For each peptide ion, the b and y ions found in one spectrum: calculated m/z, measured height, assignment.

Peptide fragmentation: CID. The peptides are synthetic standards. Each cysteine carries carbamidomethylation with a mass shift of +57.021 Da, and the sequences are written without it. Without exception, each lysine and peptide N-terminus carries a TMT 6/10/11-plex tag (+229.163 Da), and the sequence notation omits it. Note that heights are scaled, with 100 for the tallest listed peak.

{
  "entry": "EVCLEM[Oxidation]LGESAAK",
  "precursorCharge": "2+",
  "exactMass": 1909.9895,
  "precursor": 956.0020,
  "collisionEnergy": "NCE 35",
  "ions": {"359.213": [37, "b1"], "376.276": [42, "y1"], "447.313": [35, "y2"], "458.281": [34, "b2"], "518.350": [24, "y3"], "590.808": [7, "y9++"], "605.382": [77, "y4"], "618.312": [38, "b3"], "731.396": [35, "b4"], "734.425": [18, "y5"], "776.899": [2, "y12++"], "791.446": [100, "y6"], "860.439": [90, "b5"], "904.530": [38, "y7"], "1007.474": [21, "b6"], "1051.566": [28, "y8"], "1120.558": [30, "b7"], "1177.579": [8, "b8"], "1180.608": [18, "y9"], "1293.692": [10, "y10"], "1306.622": [21, "b9"], "1393.654": [7, "b10"], "1453.723": [18, "y11"], "1464.691": [7, "b11"], "1535.728": [14, "b12"], "1552.791": [14, "y12"]}
}

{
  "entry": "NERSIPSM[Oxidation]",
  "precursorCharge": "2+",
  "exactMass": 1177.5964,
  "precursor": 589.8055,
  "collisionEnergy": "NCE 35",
  "ions": {"166.053": [1, "y1"], "253.085": [18, "y2"], "344.213": [32, "b1"], "350.138": [99, "y3"], "358.698": [38, "b4++"], "415.240": [78, "b5++"], "463.222": [11, "y4"], "463.766": [36, "b6++"], "473.256": [61, "b2"], "507.283": [45, "b7++"], "550.254": [9, "y5"], "629.357": [13, "b3"], "706.355": [21, "y6"], "716.389": [16, "b4"], "829.473": [100, "b5"], "835.398": [5, "y7"], "1013.558": [12, "b7"]}
}

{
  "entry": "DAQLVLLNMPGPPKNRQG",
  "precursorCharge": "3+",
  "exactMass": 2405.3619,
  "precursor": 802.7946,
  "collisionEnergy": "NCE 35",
  "ions": {"345.197": [19, "b1"], "416.234": [10, "b2"], "474.242": [10, "y4"], "513.306": [19, "y7++"], "544.293": [35, "b3"], "590.343": [100, "y9++"], "655.864": [16, "y10++"], "657.377": [65, "b4"], "712.885": [10, "y11++"], "756.445": [77, "b5"], "769.427": [19, "y12++"], "825.969": [13, "y13++"], "869.529": [58, "b6"], "875.503": [23, "y14++"], "928.553": [10, "y6"], "932.045": [10, "y15++"], "967.071": [6, "b14++"], "982.613": [23, "b7"], "996.075": [10, "y16++"], "1024.092": [10, "b15++"], "1025.605": [23, "y7"], "1031.593": [35, "y17++"], "1082.627": [16, "y8"], "1096.656": [29, "b8"], "1179.680": [100, "y9"], "1227.697": [19, "b9"], "1310.720": [10, "y10"], "1381.771": [3, "b11"], "1424.763": [10, "y11"], "1537.847": [3, "y12"]}
}

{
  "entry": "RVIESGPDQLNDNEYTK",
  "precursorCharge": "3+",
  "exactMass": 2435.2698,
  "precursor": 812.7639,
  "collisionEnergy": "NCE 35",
  "ions": {"376.276": [15, "y1"], "477.323": [15, "y2"], "485.340": [4, "b2"], "542.303": [100, "b8++"], "598.424": [4, "b3"], "606.333": [15, "b9++"], "640.387": [27, "y3"], "662.875": [8, "b10++"], "719.896": [19, "b11++"], "727.466": [12, "b4"], "769.429": [27, "y4"], "777.410": [65, "b12++"], "783.386": [8, "y11++"], "834.431": [12, "b13++"], "855.413": [4, "y13++"], "883.472": [31, "y5"], "898.952": [23, "b14++"], "980.484": [8, "b15++"], "998.499": [8, "y6"], "1031.008": [12, "b16++"], "1083.600": [12, "b8"], "1112.542": [8, "y7"], "1353.685": [8, "y9"], "1468.712": [8, "y10"]}
}